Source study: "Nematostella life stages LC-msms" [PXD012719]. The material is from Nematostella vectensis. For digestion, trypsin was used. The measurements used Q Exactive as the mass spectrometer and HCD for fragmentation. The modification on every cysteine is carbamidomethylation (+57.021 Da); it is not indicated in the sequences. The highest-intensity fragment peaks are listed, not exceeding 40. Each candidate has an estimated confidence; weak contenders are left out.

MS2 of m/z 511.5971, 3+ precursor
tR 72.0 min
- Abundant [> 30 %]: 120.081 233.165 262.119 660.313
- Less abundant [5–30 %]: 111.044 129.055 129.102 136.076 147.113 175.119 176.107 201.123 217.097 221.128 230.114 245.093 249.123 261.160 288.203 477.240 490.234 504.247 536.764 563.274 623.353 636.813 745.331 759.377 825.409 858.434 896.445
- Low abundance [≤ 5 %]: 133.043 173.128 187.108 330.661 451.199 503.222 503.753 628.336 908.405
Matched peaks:
147.113 → y1 +K
623.353 → y5
825.409 → y7 +SD
896.445 → y8 +A
563.274 → y10++ +TQ
636.813 → y11++ +F
261.160 → b2 +FI
129.102 → y1-H2O
503.753 → y9-H2O++
504.247 → y9-NH3++
233.165 → a2
221.128 → internal FT-CO
230.114 → internal TQ
249.123 → internal FT
262.119 → internal FN
120.081 → immonium F
Best match: FIFTQASDSFNKK
Assignment confidence: 99%
Also possible: n/a
Chemical formula: C71H105N17O21 | Precursor error: +1.5 ppm | Matched intensity: 63% | Bonds covered: 6 of 12 | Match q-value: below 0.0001 | Species: Nematostella vectensis | Observed mass: 1531.769 Da | Stretches of unproven order: F1-I2, T4-Q5, S7-D8, S9-K12